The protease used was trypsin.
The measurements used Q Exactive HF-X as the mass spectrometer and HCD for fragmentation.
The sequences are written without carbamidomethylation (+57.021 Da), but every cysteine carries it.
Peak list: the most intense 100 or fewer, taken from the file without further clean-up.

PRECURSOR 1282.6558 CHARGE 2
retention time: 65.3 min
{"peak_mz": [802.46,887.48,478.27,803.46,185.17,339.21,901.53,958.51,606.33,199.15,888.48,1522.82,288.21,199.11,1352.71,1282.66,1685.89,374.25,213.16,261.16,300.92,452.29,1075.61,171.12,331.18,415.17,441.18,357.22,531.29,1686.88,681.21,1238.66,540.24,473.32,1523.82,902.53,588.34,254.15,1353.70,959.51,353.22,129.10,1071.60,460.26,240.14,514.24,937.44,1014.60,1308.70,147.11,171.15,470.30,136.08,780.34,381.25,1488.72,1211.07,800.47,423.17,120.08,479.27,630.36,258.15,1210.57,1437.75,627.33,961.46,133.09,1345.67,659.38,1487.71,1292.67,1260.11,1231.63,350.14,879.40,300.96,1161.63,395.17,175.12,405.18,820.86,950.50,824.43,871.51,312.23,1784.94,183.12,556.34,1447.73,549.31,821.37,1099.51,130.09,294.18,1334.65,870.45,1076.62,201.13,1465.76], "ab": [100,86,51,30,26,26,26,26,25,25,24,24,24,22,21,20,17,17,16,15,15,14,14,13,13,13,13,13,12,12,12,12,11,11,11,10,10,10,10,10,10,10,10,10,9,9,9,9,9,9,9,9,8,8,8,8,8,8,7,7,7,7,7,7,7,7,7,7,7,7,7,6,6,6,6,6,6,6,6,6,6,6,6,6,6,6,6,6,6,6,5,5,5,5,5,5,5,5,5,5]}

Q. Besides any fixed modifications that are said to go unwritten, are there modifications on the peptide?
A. No, none.

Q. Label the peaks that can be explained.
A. imm F = 120.08; imm Y = 136.08; b2 = 171.12; y1 = 175.12; y2 = 288.21; y4 = 460.26; y5 = 531.29; y6 = 630.36; b7 = 780.34; y8 = 800.47; y9 = 871.51; b8 = 879.40; y11 = 1075.61; y11 M+1 = 1076.62; y12 = 1238.66; y13 = 1352.71; y15 = 1522.82; y15 M+1 = 1523.82; y16 = 1685.89; y17 = 1784.94

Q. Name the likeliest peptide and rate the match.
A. GIYEGMEVYGINYGFAGLVAGDIR
Reliability: 90%